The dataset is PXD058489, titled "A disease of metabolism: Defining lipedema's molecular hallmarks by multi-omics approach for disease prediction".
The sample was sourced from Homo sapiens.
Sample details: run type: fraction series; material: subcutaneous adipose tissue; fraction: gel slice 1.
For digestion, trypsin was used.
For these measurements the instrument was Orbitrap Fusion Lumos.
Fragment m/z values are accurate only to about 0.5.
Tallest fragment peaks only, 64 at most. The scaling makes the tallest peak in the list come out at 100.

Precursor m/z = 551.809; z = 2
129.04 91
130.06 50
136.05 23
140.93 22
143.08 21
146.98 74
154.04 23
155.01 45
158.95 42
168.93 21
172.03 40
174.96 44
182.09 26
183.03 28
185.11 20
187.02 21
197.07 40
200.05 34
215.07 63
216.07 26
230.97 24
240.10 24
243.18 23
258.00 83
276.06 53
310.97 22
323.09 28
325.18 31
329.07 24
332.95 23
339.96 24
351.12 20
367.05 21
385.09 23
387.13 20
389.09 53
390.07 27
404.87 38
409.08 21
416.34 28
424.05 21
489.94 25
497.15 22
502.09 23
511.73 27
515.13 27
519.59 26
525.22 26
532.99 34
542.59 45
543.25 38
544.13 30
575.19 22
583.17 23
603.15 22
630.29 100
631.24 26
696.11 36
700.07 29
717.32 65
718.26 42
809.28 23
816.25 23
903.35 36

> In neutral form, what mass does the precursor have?
From (m/z − 1.00728) × 2 we get 1101.603 Da.

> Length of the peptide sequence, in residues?
Residue count: 10.

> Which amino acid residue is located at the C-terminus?
K, that is, lysine.

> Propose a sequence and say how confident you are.
QASVNTIIEK
Est. probability: 99%
Close rivals: none found

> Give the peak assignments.
129.04 -> y1-18, 146.98 -> y1, 172.03 -> a2, 182.09 -> b2-18, 183.03 -> b2-17, 200.05 -> b2, 276.06 -> y2, 389.09 -> y3, 502.09 -> y4, 542.59 -> precursor-18^2+, 583.17 -> b6-18, 603.15 -> y5, 717.32 -> y6, 809.28 -> b8-18, 816.25 -> y7, 903.35 -> y8

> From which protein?
Nesprin-1 (SYNE1, Q8NF91), residues 4186 to 4195.

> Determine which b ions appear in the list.
b2.

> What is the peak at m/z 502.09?
m/z 502.09 is assigned as y4, that is, the last 4 residues (IIEK), charge 1+.